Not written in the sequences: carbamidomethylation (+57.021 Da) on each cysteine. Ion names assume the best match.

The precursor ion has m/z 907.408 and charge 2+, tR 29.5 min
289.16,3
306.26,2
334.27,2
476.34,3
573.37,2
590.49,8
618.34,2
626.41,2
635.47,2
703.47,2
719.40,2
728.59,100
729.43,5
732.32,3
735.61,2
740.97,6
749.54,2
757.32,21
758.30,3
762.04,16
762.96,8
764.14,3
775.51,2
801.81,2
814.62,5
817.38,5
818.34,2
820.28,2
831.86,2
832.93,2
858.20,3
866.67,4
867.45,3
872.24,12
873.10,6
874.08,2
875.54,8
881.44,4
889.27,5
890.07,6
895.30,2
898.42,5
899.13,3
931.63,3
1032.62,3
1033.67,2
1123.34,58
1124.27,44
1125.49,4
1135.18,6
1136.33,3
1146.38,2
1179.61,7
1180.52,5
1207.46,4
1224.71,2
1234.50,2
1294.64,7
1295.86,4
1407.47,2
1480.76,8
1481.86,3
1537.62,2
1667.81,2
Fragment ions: y(4) = 476.34; y(6) +IN = 703.47; y(7) +N = 817.38; y(8) +N = 931.63; y(9) +T = 1032.62; y(10) +M[Oxidation] = 1179.61; y(11) +D = 1294.64; y(13) +GE = 1480.76; y(13)^2 = 740.97; y(14)^2 +F = 814.62; b(2) +WF = 334.27; b(14) = 1667.81; y(5)-NH3 = 573.37; b(10)-NH3 = 1207.46; b(12)-H2O = 1407.47; b(13)-NH3 = 1537.62; a(2) = 306.26; p-H2O^2 = 898.42; y(7) iso1 = 818.34; y(9) iso1 = 1033.67; y(10) iso1 = 1180.52; y(13) iso1 = 1481.86
Candidates, best first:
  WFGEDM[Oxidation]TNNINSEIK | 0.90
Chemical formula: C78H116N20O28S; Calculated mass: 1812.7989 Da; Backbone bonds with an ion: 10 of 14; Stretches of unproven order: G3-E4, I10-N11, S12-I14

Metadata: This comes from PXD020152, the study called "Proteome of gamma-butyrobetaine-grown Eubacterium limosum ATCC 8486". Organism: Eubacterium limosum. The sample: strain: ATCC 8486; genome: CP019962.1; material: cells; treatment: gamma-butyrobetaine as growth substrate; dose: 50 mM; medium: defined anaerobic low salt medium. The enzyme used for digestion was trypsin. Measurements were performed with Orbitrap Fusion as the instrument. The fragment scans are low resolution (about ±0.5 m/z).